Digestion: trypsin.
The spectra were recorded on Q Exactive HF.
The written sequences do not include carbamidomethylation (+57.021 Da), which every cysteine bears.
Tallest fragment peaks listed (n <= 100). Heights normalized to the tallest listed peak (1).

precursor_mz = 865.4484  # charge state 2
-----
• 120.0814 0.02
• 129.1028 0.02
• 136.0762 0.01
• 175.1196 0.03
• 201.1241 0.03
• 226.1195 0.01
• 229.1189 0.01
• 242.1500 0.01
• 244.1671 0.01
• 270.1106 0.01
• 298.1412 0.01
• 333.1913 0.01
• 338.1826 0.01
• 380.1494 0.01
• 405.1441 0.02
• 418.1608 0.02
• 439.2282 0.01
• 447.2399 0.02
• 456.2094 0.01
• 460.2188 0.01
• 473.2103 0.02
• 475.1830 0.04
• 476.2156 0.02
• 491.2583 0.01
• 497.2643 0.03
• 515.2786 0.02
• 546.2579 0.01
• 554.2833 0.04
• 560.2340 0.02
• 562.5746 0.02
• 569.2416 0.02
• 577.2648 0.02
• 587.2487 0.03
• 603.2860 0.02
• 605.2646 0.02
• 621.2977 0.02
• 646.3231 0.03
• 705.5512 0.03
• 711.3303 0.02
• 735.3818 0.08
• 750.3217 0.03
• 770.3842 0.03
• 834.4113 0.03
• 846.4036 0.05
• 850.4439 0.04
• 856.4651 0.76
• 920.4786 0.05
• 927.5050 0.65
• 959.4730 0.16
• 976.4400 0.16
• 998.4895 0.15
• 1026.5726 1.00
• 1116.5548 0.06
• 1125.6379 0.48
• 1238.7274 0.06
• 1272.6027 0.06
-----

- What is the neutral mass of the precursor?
  The m/z less the proton mass (1.00728), all multiplied by 2, is 1728.882 Da.

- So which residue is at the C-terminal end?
  R = arginine.

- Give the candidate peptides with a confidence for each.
  1. TGMDSLVVAPISQANAR (confidence 0.99)

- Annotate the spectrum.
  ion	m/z
y1	175.1196
y6	646.3231
y8	856.4651
y9	927.5050
y10	1026.5726
y11	1125.6379
y12	1238.7274
b4	405.1441
b6	605.2646
b6-H2O	587.2487
a6	577.2648
internal SL	201.1241

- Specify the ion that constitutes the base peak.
  Identity of m/z 1026.5726: y10 - the last 10 residues (VAPISQANAR), charge 1+.

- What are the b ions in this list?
  b4 and b6.

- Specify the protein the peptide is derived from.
  RNA helicase (BN1205_096380, B9PK74, Toxoplasma gondii), residues 857 to 873.

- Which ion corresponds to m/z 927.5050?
  m/z 927.5050, ion y9, the last 9 residues (APISQANAR), charge 1+.